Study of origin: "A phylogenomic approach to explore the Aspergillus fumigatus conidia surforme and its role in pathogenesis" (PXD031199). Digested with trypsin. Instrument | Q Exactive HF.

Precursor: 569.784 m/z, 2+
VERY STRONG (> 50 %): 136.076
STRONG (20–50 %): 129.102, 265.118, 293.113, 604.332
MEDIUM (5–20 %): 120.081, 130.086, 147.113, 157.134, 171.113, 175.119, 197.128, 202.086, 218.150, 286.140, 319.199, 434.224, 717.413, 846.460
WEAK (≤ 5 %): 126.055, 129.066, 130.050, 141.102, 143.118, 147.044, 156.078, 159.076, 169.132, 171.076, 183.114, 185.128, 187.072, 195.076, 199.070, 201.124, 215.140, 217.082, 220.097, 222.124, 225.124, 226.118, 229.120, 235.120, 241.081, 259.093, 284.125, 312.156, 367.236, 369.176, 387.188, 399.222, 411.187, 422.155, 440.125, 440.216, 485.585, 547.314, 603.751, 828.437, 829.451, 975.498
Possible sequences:
1. YEEIGLDTAK, probability 99%
Modified residues: none
Elemental formula: C50H79N11O19
Calculated monoisotopic mass: 1137.5554 Da
Backbone bonds with an ion: 9 of 9
Precursor neutral mass: 1137.553 Da
Cleavage: one end was not made by the enzyme
Order not shown by the fragments: none
Ions assigned:
m/z 129.102: y1-H2O
m/z 130.086: y1-NH3
m/z 136.076: immonium Y
m/z 143.118: internal IG-CO
m/z 147.113: y1
m/z 171.113: internal IG
m/z 199.070: internal DT-H2O
m/z 201.124: y2-NH3
m/z 217.082: internal DT
m/z 218.150: y2
m/z 229.120: internal LD
m/z 241.081: internal EE-H2O
m/z 259.093: internal EE
m/z 265.118: a2
m/z 286.140: internal GLD
m/z 293.113: b2
m/z 319.199: y3
m/z 387.188: internal GLDT
m/z 399.222: internal IGLD
m/z 422.155: b3
m/z 434.224: y4
m/z 547.314: y5
m/z 604.332: y6
m/z 717.413: y7
m/z 828.437: y8-H2O
m/z 846.460: y8
m/z 975.498: y9